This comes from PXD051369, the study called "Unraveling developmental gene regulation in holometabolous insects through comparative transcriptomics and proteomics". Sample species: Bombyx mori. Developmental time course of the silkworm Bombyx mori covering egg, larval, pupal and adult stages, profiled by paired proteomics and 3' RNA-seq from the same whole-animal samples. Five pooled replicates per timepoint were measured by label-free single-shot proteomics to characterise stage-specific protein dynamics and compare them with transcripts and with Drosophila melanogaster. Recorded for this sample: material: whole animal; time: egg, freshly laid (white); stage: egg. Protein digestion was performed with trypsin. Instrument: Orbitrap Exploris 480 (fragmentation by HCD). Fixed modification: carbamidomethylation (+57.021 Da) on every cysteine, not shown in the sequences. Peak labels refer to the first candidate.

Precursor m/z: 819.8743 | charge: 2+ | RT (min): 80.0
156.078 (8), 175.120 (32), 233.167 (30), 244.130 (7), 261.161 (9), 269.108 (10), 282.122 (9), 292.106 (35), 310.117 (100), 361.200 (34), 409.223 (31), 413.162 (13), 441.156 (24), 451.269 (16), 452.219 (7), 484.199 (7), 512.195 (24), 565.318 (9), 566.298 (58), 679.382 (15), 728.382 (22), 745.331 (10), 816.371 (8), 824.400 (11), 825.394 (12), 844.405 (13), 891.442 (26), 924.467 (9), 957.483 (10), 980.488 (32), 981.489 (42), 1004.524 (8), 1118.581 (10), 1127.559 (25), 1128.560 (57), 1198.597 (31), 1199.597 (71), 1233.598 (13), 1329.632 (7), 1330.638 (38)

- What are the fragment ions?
  * 175.120 = y1 +R
* 409.223 = y3 +SF
* 824.400 = y7
* 980.488 = y9 +GV
* 1127.559 = y10 +F
* 1198.597 = y11 +A
* 1329.632 = y12 +M
* 310.117 = b3 +GDH
* 441.156 = b4 +M
* 512.195 = b5 +A
* 292.106 = b3-H2O
* 282.122 = a3
* 413.162 = a4
* 484.199 = a5

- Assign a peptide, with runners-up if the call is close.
  GDHMAFGVNSVDSFR (confidence 0.99)

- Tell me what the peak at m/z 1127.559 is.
  You are looking at y10 at m/z 1127.559, which corresponds to the last 10 residues (FGVNSVDSFR), charge 1+.

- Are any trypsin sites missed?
  No missed sites.

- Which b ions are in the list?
  b3, b4 and b5.